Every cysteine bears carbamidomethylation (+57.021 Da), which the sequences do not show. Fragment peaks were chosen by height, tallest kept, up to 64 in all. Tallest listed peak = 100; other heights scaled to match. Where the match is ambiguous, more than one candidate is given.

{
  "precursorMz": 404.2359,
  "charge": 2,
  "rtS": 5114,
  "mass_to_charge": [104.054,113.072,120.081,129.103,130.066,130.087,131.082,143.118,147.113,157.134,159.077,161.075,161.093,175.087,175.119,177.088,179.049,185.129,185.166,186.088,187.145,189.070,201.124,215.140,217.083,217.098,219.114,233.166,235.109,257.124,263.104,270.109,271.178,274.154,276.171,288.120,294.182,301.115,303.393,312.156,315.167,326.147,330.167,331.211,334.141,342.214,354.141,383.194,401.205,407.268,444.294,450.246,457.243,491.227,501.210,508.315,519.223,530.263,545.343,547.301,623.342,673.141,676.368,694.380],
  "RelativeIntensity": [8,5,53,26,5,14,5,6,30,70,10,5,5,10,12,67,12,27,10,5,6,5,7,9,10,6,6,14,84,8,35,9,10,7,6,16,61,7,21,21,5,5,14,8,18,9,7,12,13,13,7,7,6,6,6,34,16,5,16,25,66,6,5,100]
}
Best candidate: LADTLFK
Confidence in the match: 0.99
Precursor error: +4.3 ppm | Backbone bonds with an ion: 6 of 6 | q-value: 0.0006 | Measured neutral mass: 806.457 Da
Peak annotations:
mz,ion
120.08,F immonium
129.10,y1-H2O
130.09,y1-NH3
147.11,y1
157.13,a2
185.13,b2
187.15,int TL-CO
215.14,int TL
217.08,int DT
270.11,int ADT-H2O
276.17,y2-H2O
288.12,int ADT
294.18,y2
312.16,int DTL-H2O
330.17,int DTL
383.19,b4-H2O
401.21,b4
407.27,y3
508.32,y4
623.34,y5
676.37,y6-H2O
694.38,y6

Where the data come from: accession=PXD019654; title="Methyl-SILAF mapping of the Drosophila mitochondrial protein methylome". The material is from Drosophila melanogaster. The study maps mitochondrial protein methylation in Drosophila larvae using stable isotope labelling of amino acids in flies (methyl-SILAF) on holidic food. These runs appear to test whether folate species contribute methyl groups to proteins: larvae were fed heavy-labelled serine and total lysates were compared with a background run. The sample was digested using trypsin. Fragmentation technique: HCD.